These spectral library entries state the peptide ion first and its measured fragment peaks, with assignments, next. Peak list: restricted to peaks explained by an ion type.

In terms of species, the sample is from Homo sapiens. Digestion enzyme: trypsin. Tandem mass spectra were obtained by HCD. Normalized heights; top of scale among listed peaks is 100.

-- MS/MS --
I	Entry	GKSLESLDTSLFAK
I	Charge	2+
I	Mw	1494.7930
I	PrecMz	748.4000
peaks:
[102.055, 8.68] [imm. E]
[120.081, 39.72] [imm. F]
[129.102, 100.00] [y1-H2O]
[130.086, 10.30] [y1-NH3]
[147.113, 18.20] [y1]
[169.097, 9.61] [b2-NH3]
[186.123, 21.23] [b2]
[200.139, 6.43] [y2-H2O]
[201.123, 13.11] [y2-NH3]
[218.150, 11.08] [y2]
[255.145, 2.95] [b3-H2O]
[273.155, 6.94] [b3]
[330.166, 2.78] [int SLE]
[365.217, 11.11] [y3]
[386.242, 2.66] [b4]
[417.198, 2.41] [int SLES]
[565.332, 3.57] [y5]
[584.302, 14.27] [b6-H2O]
[666.381, 6.30] [y6]
[964.505, 2.51] [y9-NH3]
[981.525, 8.11] [y9]
[1110.555, 2.79] [y10]
[1223.651, 2.42] [y11]
[1310.676, 2.53] [y12]
P(correct): 90%

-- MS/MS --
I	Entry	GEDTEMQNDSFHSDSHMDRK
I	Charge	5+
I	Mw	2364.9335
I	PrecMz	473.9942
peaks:
[101.071, 24.37] [imm. Q]
[102.055, 34.47] [imm. E]
[104.053, 75.54] [imm. M]
[110.072, 100.00] [imm. H]
[120.081, 67.63] [imm. F]
[129.102, 28.59] [y1-H2O]
[130.086, 15.89] [y1-NH3]
[147.113, 24.74] [y1]
[159.076, 47.22] [a2]
[187.071, 41.33] [b2]
[189.087, 24.49] [int DT-CO]
[199.072, 19.48] [int DT-H2O]
[217.081, 24.57] [int DT]
[225.100, 16.77] [int HS]
[231.098, 11.15] [int TE]
[235.108, 10.80] [int SF]
[302.099, 10.99] [b3]
[303.213, 23.29] [y2]
[340.123, 11.55] [int HSD]
[343.672, 15.17] [y5²⁺]
[387.190, 48.80] [y6²⁺]
[403.146, 15.16] [b4]
[418.240, 12.16] [y3]
[488.218, 30.71] [y8²⁺]
[514.172, 17.77] [b5-H2O]
[525.888, 11.10] [y13³⁺]
[532.188, 11.59] [b5]
[547.748, 21.37] [y9-H2O²⁺]
[549.283, 42.85] [y4]
[556.749, 36.11] [y9²⁺]
[630.282, 15.44] [y10²⁺]
[673.800, 19.64] [y11²⁺]
[773.371, 14.28] [y6]
[779.812, 14.71] [y13-NH3²⁺]
[888.396, 10.65] [y7]
[975.431, 21.79] [y8]
P(correct): 99%

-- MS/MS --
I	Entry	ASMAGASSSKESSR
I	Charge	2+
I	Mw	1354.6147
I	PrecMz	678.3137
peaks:
[104.053, 46.49] [imm. M]
[131.081, 5.14] [a2]
[159.076, 8.52] [b2]
[175.090, 3.02] [int MA-CO]
[175.119, 5.32] [y1]
[200.102, 1.27] [int AGA]
[203.084, 2.58] [int MA]
[219.079, 3.86] [int SM]
[260.106, 2.24] [int MAG]
[262.151, 2.37] [y2]
[272.106, 47.43] [b3-H2O]
[287.134, 2.35] [int AGAS]
[290.116, 31.18] [b3]
[331.143, 2.71] [int MAGA]
[333.158, 6.40] [a4]
[347.138, 2.35] [int SMAG]
[349.182, 13.88] [y3]
[361.153, 12.17] [b4]
[390.179, 2.20] [a5]
[400.163, 13.04] [b5-H2O]
[418.174, 8.35] [b5]
[434.211, 6.14] [y8²⁺]
[461.217, 3.51] [y9-NH3²⁺]
[469.730, 8.73] [y9²⁺]
[471.202, 8.81] [b6-H2O]
[478.224, 9.23] [y4]
[489.207, 4.39] [b6]
[498.240, 37.81] [y10²⁺]
[524.753, 4.18] [y11-H2O²⁺]
[533.759, 61.79] [y11²⁺]
[558.234, 2.41] [b7-H2O]
[590.272, 3.88] [y12-H2O²⁺]
[599.278, 58.65] [y12²⁺]
[606.318, 7.33] [y5]
[633.789, 4.68] [y13-H2O²⁺]
[642.794, 36.87] [y13²⁺]
[645.265, 2.24] [b8-H2O]
[669.307, 34.56] [precursor-H2O²⁺]
[693.350, 13.97] [y6]
[780.382, 29.43] [y7]
[849.402, 2.08] [y8-H2O]
[867.414, 68.97] [y8]
[878.398, 2.25] [b10]
[938.451, 25.07] [y9]
[977.459, 2.90] [y10-H2O]
[978.447, 2.83] [y10-NH3]
[995.472, 100.00] [y10]
[1007.443, 4.75] [b11]
[1066.509, 44.97] [y11]
[1197.546, 9.15] [y12]
P(correct): 99%

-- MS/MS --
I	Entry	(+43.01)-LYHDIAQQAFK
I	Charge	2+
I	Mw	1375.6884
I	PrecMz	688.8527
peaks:
[120.080, 44.85] [imm. F]
[129.102, 86.04] [a1]
[130.086, 33.96] [y1-NH3]
[136.075, 78.47] [imm. Y]
[147.112, 59.33] [y1]
[157.097, 23.56] [b1]
[200.103, 13.85] [int AQ]
[229.118, 10.31] [int DI]
[253.093, 53.52] [int HD]
[257.124, 9.45] [int QQ]
[273.134, 16.26] [int YH-CO]
[276.170, 11.53] [y2-H2O]
[294.180, 71.63] [y2]
[301.129, 35.52] [int YH]
[328.161, 16.33] [int AQQ]
[347.169, 10.41] [int QAF]
[365.217, 35.86] [y3]
[366.176, 14.17] [int HDI]
[399.198, 12.94] [int AQQA]
[416.155, 31.91] [int YHD]
[428.212, 10.72] [int DIAQ]
[437.213, 19.67] [int HDIA]
[457.218, 17.31] [b3]
[476.247, 15.67] [y4-NH3]
[493.275, 19.91] [y4]
[529.239, 29.74] [int YHDI]
[529.274, 88.67] [y9²⁺]
[572.245, 60.50] [b4]
[604.307, 10.93] [y5-NH3]
[610.804, 15.15] [y10²⁺]
[621.334, 17.88] [y5]
[657.335, 10.43] [a5]
[685.329, 43.48] [b5]
[692.371, 54.69] [y6]
[756.366, 41.43] [b6]
[805.455, 49.29] [y7]
[884.424, 33.57] [b7]
[903.453, 9.44] [y8-NH3]
[920.481, 100.00] [y8]
[1012.481, 8.01] [b8]
[1040.511, 11.14] [y9-NH3]
[1057.540, 40.84] [y9]
P(correct): 99%

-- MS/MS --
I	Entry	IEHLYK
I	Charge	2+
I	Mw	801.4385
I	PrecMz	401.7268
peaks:
[110.071, 40.99] [imm. H]
[129.102, 54.54] [y1-H2O]
[130.086, 33.81] [y1-NH3]
[136.076, 15.47] [imm. Y]
[147.113, 43.97] [y1]
[215.139, 74.46] [a2]
[223.155, 28.59] [int HL-CO]
[243.133, 21.97] [b2]
[249.098, 28.71] [int EH-H2O]
[251.150, 66.55] [int HL]
[267.108, 28.10] [int EH]
[280.663, 35.28] [y4²⁺]
[292.165, 3.24] [y2-H2O]
[310.176, 41.26] [y2]
[336.179, 14.71] [y5-H2O²⁺]
[345.183, 3.35] [y5²⁺]
[362.182, 25.29] [b3-H2O]
[380.192, 100.00] [b3]
[414.214, 18.40] [int HLY]
[423.260, 32.32] [y3]
[465.282, 6.88] [a4]
[493.275, 17.59] [b4]
[542.308, 7.63] [y4-H2O]
[543.253, 14.89] [int EHLY]
[560.320, 71.44] [y4]
[656.342, 7.20] [b5]
[671.351, 24.56] [y5-H2O]
[689.361, 77.69] [y5]
P(correct): 98%

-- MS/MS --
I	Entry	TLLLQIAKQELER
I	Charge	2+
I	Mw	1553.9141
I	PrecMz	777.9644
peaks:
[175.119, 44.42] [y1]
[187.144, 75.94] [a2]
[197.129, 5.79] [b2-H2O]
[199.181, 16.30] [int LL-CO]
[200.140, 4.98] [int AK]
[215.139, 100.00] [b2]
[227.175, 17.60] [int LL]
[242.150, 20.37] [int LQ]
[304.162, 6.57] [y2]
[310.213, 9.50] [b3-H2O]
[328.223, 67.41] [b3]
[355.234, 19.97] [int LLQ]
[417.246, 12.84] [y3]
[441.307, 15.42] [b4]
[546.287, 7.59] [y4]
[548.811, 5.84] [y9-H2O²⁺]
[549.303, 10.99] [y9-NH3²⁺]
[557.812, 7.98] [y9²⁺]
[569.364, 8.10] [b5]
[614.356, 13.52] [y10²⁺]
[670.898, 17.11] [y11²⁺]
[674.347, 23.55] [y5]
[802.441, 29.60] [y6]
[873.479, 88.03] [y7]
[986.563, 75.07] [y8]
[1097.593, 12.83] [y9-NH3]
[1114.621, 66.21] [y9]
[1227.705, 46.89] [y10]
[1340.788, 23.86] [y11]
P(correct): 99%